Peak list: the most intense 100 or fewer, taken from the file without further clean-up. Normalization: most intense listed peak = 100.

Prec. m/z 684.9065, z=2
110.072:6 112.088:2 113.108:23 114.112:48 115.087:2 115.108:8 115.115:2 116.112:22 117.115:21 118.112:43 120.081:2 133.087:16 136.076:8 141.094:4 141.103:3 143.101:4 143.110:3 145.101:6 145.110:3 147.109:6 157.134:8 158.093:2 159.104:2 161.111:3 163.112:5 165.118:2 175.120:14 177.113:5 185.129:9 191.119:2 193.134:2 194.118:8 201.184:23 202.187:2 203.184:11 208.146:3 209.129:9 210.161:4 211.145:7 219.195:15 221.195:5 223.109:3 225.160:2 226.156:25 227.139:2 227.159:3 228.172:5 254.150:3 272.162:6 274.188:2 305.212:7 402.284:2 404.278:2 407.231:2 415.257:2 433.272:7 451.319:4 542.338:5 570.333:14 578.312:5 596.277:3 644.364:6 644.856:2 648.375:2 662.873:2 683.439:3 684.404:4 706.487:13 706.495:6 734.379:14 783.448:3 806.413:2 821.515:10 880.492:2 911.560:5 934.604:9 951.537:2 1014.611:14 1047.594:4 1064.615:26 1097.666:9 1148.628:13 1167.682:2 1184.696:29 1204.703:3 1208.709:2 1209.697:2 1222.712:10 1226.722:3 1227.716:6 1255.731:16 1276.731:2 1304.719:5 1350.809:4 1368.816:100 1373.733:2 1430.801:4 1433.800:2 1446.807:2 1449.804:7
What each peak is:
112.088	R-NH3 immonium
113.108	reporter ion
114.112	reporter ion
115.108	reporter ion
115.115	reporter ion
116.112	reporter ion
117.115	reporter ion
118.112	reporter ion
136.076	Y immonium
157.134	a2
158.093	y1-NH3
175.120	y1
185.129	b2
254.150	b3-H2O
272.162	b3
274.188	y2
305.212	whole tag
706.487	y3
821.515	y4
934.604	y5
1097.666	y6
1167.682	y7-NH3
1184.696	y7
1255.731	y8
1368.816	prec
Peptide: LASYLDK(+304.21)VR
How sure: very strong, 99%
Molecular formula: C55[13C]7H105N16[15N]O17
Calculated monoisotopic mass: 1367.8080 Da
Error: -6.9 ppm
Intensity explained: 50%
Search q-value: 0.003

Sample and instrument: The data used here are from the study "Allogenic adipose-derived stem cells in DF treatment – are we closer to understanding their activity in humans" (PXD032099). The sample originates from Homo sapiens. Cleavage enzyme: trypsin. Mass spectrometer used: Q Exactive. Fragment peaks have been charge-reduced to 1+ wherever their charge could be determined.